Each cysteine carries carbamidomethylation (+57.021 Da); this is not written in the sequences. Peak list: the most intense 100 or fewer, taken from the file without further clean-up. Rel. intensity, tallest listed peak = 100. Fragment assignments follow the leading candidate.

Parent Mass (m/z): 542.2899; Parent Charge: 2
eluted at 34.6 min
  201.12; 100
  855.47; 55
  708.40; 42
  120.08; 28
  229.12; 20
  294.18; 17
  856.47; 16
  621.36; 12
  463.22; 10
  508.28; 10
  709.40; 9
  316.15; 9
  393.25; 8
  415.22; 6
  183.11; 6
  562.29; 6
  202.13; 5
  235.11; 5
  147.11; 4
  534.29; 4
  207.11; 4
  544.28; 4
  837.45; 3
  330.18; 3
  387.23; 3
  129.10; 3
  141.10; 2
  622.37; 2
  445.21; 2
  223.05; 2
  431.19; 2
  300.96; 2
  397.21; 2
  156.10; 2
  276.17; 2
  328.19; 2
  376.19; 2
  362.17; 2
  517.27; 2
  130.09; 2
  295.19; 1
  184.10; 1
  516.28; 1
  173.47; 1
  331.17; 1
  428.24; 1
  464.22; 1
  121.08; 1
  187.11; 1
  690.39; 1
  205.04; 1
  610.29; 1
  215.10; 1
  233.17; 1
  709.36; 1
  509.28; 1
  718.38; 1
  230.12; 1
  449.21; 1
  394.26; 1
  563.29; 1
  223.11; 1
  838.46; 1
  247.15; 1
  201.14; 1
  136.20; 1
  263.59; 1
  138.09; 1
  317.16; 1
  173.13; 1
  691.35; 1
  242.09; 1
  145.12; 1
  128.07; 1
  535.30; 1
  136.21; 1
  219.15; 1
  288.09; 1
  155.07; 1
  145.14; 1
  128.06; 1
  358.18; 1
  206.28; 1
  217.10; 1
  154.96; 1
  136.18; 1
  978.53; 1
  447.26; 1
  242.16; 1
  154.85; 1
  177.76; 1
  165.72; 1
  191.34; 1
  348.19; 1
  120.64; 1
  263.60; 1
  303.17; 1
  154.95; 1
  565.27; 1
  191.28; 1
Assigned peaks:
147.11 y1
294.18 y2
393.25 y3
508.28 y4
621.36 y5
708.40 y6
855.47 y7
428.24 y7++
229.12 b2
376.19 b3
463.22 b4
129.10 y1-H2O
130.09 y1-NH3
276.17 y2-H2O
690.39 y6-H2O
837.45 y7-H2O
358.18 b3-H2O
445.21 b4-H2O
201.12 a2
348.19 a3
187.11 internal DV-CO
207.11 internal FS-CO
215.10 internal DV
217.10 internal FS-H2O
219.15 internal VF-CO
235.11 internal FS
247.15 internal VF
316.15 internal SLD
328.19 internal LDV
362.17 internal DVF
415.22 internal SLDV
120.08 imm F
121.08 imm F iso1
202.13 a2 iso1
230.12 b2 iso1
295.19 y2 iso1
317.16 internal SLD iso1
394.26 y3 iso1
464.22 b4 iso1
509.28 y4 iso1
622.37 y5 iso1
709.40 y6 iso1
838.46 y7-H2O iso1
856.47 y7 iso1
Leading candidate: DLFSLDVFK, probability 0.99
Molecular formula: C52H78N10O15
Theoretical neutral mass: 1082.5648 Da
Mass error: +0.4 ppm
Matched intensity: 84%
Bonds covered: 7 of 8
Source protein: Serine protease-like protein (htrA_3, A0A2C9CIJ0)
Position in protein: 74-82
Organism: Kuenenia stuttgartiensis
Observed mass: 1082.565 Da

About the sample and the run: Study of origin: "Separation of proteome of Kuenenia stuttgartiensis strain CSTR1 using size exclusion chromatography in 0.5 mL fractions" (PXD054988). Sample: Candidatus Kuenenia stuttgartensis. French press lysis, SEC (Superdex 200, 100 mM ammonium bicarbonate), GAPDH internal standard, DTT/IAA, trypsin digestion, C18 desalting, nano-LC-MS/MS on Orbitrap Fusion, 60 min gradient. Sample details: run type: fraction series; strain: CSTR1; material: cell extract; extract: size exclusion fraction F3 (0.5 mL); fraction: F3. The proteins had been digested by trypsin. Instrument: Orbitrap Fusion (fragmentation by HCD).